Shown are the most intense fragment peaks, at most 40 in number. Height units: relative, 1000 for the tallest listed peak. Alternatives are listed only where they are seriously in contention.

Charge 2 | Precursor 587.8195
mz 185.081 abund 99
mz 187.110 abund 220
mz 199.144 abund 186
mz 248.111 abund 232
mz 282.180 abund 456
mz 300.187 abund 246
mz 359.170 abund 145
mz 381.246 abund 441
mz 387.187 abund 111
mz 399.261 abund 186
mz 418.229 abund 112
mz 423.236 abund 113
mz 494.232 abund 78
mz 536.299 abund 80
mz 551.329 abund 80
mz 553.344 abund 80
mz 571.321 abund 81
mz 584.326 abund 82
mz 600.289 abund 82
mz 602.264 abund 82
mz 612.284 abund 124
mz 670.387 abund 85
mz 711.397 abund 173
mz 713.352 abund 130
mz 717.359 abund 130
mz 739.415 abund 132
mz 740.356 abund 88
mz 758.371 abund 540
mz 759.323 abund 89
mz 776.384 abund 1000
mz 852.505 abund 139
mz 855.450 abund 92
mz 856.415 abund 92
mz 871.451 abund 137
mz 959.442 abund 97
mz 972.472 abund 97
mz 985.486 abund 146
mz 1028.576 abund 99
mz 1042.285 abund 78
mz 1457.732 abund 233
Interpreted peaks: 418.229 -> y4 | 776.384 -> y8 | 199.144 -> b2 +VV | 300.187 -> b3 +T | 399.261 -> b4 +V | 670.387 -> b7 +PSS | 1028.576 -> b11 | 758.371 -> y8-H2O | 959.442 -> y10-NH3 | 282.180 -> b3-H2O | 381.246 -> b4-H2O | 739.415 -> b8-H2O | 852.505 -> b9-H2O
Interpretation: VVTVPSSSLGTQ - 99%
Calculated mass: 1173.6241 Da | Matched intensity: 54% | Bond coverage: 6 of 11 | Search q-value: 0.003 | Neutral mass: 1173.624 Da | Order not shown by the fragments: P5-S7, L9-T11

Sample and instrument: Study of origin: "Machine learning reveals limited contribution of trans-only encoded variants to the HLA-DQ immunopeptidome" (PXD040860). Organism of origin: Homo sapiens. Experimental condition: run type: fraction series; strain: IHW09093; material: HLA-homozygous B lymphoblastoid cells; medium: RPMI with 15% fetal bovine serum and sodium pyruvate; extract: HLA-DQ-bound peptides (SPVL3 antibody affinity eluate); fraction: RP-HPLC fraction 18. The peptides were not produced by a protease digestion step. What were the spectra measured on? TripleTOF 5600.